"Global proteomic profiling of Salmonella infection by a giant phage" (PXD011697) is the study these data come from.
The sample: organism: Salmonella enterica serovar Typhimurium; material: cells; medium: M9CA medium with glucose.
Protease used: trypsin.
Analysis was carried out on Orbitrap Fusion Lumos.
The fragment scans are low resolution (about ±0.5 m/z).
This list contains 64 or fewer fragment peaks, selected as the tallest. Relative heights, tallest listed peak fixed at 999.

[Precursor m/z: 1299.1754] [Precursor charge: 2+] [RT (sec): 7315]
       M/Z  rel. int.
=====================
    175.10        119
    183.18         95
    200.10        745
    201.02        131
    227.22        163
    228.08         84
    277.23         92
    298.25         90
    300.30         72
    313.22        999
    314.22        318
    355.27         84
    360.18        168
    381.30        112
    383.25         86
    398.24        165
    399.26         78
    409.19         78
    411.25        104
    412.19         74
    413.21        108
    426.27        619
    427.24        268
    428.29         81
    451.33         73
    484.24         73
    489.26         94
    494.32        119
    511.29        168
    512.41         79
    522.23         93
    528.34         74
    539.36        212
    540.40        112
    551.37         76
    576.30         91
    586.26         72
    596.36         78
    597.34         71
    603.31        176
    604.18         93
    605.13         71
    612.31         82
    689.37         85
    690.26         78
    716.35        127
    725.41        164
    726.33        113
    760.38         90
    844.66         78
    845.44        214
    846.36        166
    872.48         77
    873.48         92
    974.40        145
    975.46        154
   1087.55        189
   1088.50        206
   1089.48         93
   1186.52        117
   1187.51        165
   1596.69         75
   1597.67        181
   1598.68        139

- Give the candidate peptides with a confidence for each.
  * AQILLGEFEPAEIVLEELNENAR [confident]

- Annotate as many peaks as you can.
  175.10 [y1], 183.18 [b2-NH3], 200.10 [b2], 313.22 [b3], 360.18 [y3], 398.24 [a4], 409.19 [b4-NH3], 426.27 [b4], 489.26 [y4], 511.29 [a5], 522.23 [b5-NH3], 539.36 [b5], 586.26 [y5-NH3], 596.36 [b6], 603.31 [y5], 604.18 [y5 M+1], 716.35 [y6], 725.41 [b7], 844.66 [a8], 845.44 [y7], 872.48 [b8], 974.40 [y8], 1087.55 [y9], 1186.52 [y10], 1596.69 [y14]

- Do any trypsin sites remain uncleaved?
  Missed sites: 0.